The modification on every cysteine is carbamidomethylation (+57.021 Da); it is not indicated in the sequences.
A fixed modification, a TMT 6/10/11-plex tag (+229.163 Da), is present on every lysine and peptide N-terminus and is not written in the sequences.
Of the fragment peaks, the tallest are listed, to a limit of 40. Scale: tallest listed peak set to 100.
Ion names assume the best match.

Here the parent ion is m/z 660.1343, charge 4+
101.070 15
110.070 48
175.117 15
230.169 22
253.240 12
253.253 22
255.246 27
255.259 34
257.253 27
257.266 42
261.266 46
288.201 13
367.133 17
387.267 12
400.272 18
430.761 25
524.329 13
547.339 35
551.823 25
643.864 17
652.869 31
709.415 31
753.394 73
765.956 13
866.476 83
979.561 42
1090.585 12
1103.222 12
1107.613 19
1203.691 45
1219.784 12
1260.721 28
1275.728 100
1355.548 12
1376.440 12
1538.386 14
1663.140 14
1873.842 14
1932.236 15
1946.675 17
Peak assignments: y7 at 866.476; y6 at 753.394; H immonium at 110.070; b7 at 1203.691; y8 at 979.561; b9++ at 709.415; b8++ at 652.869; b4++ at 430.761; b6++ at 551.823; tag ion at 230.169; y9 at 1107.613; b8-H2O++ at 643.864; DNH internal at 367.133; y1 at 175.117; Q immonium at 101.070; y2 at 288.201; y4 at 524.329; b10++ at 765.956; y3 at 387.267; y9-NH3 at 1090.585
Call: DGTKIETTLLQIIDNHVIR (firm)
Molecular formula: C111[13C]8H203N29[15N]2O35; Monoisotopic mass: 2636.5267 Da; Explained intensity: 53%; Backbone bonds with an ion: 13 of 18; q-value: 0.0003; Order taken from the database: D1-K4, I5-E6, D14-N15

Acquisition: The sample analysed here came from Mytilus galloprovincialis. Sample details: material: oocytes; multiplexed conditions: seawater control, DMSO 1.5 M, ethylene glycol 1.5 M, each cryoprotectant with flash freezing or monitored slow freezing; fraction: 7. The proteins had been digested by trypsin. Note that the instrument was LTQ Orbitrap Elite.